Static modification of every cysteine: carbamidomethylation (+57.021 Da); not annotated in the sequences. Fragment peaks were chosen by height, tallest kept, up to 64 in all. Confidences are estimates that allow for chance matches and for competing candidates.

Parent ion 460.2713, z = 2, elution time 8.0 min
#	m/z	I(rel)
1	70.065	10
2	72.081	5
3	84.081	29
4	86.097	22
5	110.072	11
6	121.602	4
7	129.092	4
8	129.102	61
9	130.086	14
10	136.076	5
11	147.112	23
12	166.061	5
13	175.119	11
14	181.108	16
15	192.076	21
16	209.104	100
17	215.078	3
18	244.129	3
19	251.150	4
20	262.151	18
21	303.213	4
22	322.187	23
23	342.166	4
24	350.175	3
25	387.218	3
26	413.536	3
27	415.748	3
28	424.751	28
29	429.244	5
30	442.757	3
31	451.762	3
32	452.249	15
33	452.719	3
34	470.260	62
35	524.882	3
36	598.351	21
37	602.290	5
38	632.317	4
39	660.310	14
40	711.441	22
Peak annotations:
70.065,imm(P)
84.081,imm(K-NH3)
86.097,imm(L/I)
110.072,imm(H)
129.102,y1-H2O+
130.086,y1-NH3+
147.112,y1+
181.108,a2+
209.104,b2+
251.150,internal HI
322.187,b3+
387.218,b7++
415.748,y7-H2O++
424.751,y7++
452.249,y4-H2O+
470.260,y4+
598.351,y5+
711.441,y6+
Potential peptides:
* AHIKPPEK (prob. 99%)
Modifications: none; Elemental formula: C42H70N12O11; Calculated mass: 918.5287 Da; Explained intensity: 78%; Bonds covered: 5 of 7; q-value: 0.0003; Organism: Nasonia vitripennis; Observed mass: 918.528 Da

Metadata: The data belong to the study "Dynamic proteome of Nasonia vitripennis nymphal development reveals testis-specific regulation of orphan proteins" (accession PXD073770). Sample: Nasonia vitripennis. Proteins were subjected to digestion with trypsin. The instrument was Q Exactive HF.